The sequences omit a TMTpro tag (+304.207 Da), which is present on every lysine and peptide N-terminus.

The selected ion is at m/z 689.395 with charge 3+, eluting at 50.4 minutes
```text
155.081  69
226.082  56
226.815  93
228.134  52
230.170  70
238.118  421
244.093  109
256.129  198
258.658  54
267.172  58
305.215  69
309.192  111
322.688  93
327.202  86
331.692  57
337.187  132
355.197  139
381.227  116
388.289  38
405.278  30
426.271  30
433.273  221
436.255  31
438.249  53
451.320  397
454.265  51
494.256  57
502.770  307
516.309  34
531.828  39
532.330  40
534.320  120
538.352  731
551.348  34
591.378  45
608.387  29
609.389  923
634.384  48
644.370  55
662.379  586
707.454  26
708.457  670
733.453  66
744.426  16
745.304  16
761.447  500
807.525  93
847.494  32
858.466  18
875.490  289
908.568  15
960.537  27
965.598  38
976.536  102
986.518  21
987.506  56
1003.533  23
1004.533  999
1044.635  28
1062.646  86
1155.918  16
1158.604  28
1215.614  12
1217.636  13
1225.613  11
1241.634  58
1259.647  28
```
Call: QTQVNEPGTVVASK
Confidence in the match: 0.99
Runners-up: none found
Mods: only the fixed ones
Molecular formula: C77[13C]14H154N20[15N]4O29
Calculated monoisotopic mass: 2065.1665 Da
Share of listed intensity explained: 83%
Bonds covered: 13 of 13
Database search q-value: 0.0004
Neutral mass: 2065.163 Da
Residues the ladder does not order: none
Assigned peaks:
internal PG	155.081
internal NE-H2O	226.082
internal QV	228.134
internal PGT-H2O	238.118
internal NE	244.093
internal PGT	256.129
cleaved tag	305.215
internal PGTV	355.197
a1	405.278
b1	433.273
y1	451.320
internal PGTVV	454.265
b2-H2O	516.309
y8^2	531.828
y8^2 13C	532.330
b2	534.320
y2	538.352
y3-H2O	591.378
y3	609.389
a3	634.384
b3-H2O	644.370
b3	662.379
y4	708.457
a4	733.453
b4-NH3	744.426
b4	761.447
y5	807.525
a5	847.494
b5-NH3	858.466
b5	875.490
y6	908.568
y7	965.598
a6	976.536
b6-H2O	986.518
b6-NH3	987.506
b6	1004.533
y8-H2O	1044.635
y8	1062.646
b8	1158.604
b9-H2O	1241.634
b9	1259.647

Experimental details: Cleaved with trypsin. MS used: Orbitrap Fusion Lumos.